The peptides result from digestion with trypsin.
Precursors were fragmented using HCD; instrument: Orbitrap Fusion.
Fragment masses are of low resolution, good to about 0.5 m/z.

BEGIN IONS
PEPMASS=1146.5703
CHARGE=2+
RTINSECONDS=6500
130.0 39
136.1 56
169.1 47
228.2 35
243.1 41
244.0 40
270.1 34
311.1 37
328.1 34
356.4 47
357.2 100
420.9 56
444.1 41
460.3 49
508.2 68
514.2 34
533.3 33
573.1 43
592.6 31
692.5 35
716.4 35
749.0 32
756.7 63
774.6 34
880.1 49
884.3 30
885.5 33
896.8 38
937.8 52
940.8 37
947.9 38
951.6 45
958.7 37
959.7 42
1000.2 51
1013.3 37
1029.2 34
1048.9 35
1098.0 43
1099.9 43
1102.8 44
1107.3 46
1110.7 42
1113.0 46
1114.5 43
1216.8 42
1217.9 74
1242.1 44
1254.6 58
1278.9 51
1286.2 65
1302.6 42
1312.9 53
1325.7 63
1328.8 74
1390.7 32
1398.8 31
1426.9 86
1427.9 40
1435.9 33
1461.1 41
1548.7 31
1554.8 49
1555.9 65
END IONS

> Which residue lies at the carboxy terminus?
It is arginine (R).

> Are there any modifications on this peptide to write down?
No, there is none to report.

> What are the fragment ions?
508.2 y4 | 692.5 y6 | 951.6 y8 | 1254.6 y11 | 1325.7 y12 | 1426.9 y13 | 1554.8 y14 | 357.2 b3 | 1427.9 y13 M+1

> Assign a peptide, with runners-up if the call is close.
ENLFSFQTATTTMQAISVFR
Match confidence: 99%